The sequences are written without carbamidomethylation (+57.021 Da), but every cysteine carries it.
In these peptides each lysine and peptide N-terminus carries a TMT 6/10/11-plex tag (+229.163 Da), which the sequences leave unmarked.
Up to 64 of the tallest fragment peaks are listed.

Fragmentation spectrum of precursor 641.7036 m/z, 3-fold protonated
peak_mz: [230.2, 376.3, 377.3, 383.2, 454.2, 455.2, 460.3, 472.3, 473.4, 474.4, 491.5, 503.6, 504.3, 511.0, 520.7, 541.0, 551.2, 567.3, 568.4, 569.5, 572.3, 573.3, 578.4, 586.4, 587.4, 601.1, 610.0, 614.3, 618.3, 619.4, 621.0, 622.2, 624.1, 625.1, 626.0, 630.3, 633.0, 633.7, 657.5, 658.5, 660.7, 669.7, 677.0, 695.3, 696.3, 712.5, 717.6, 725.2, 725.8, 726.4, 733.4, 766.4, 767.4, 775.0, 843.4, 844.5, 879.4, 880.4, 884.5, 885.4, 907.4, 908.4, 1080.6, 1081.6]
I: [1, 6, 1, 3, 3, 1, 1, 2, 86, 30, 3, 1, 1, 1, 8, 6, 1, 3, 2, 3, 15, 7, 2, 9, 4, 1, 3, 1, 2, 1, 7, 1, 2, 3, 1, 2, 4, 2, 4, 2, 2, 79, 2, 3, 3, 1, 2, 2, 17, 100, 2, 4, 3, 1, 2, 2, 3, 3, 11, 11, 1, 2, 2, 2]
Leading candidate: ENVPSQPVGEALPK [high, 99%]
Mods: only the fixed ones
Molecular formula: C80[13C]8H145N19[15N]2O26
Calculated monoisotopic mass: 1922.0879 Da
Matched intensity: 58%
Bonds covered: 8 of 13
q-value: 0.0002
Taxon: Homo sapiens
Ions assigned:
m/z 376.3: y(1)
m/z 377.3: y(1) isotope
m/z 473.4: y(2)
m/z 474.4: y(2) isotope
m/z 491.5: b(7)^2+
m/z 520.7: y(8)^2+
m/z 541.0: b(8)^2+
m/z 572.3: b(3)
m/z 573.3: b(3) isotope
m/z 586.4: y(3)
m/z 587.4: y(3) isotope
m/z 657.5: y(4)
m/z 658.5: y(4) isotope
m/z 669.7: b(11)^2+
m/z 725.8: b(12)^2+ or y(12)^2+
m/z 843.4: y(6)
m/z 884.5: b(6)

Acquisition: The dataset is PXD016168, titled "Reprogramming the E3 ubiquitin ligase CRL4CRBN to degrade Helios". Sample: Homo sapiens. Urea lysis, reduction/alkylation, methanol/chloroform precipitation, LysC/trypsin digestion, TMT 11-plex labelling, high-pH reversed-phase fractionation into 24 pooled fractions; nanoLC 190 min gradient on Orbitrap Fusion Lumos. The digesting enzyme was trypsin. Instrument: Orbitrap Fusion Lumos; fragmentation: CID. The fragment scans are low resolution (about ±0.5 m/z).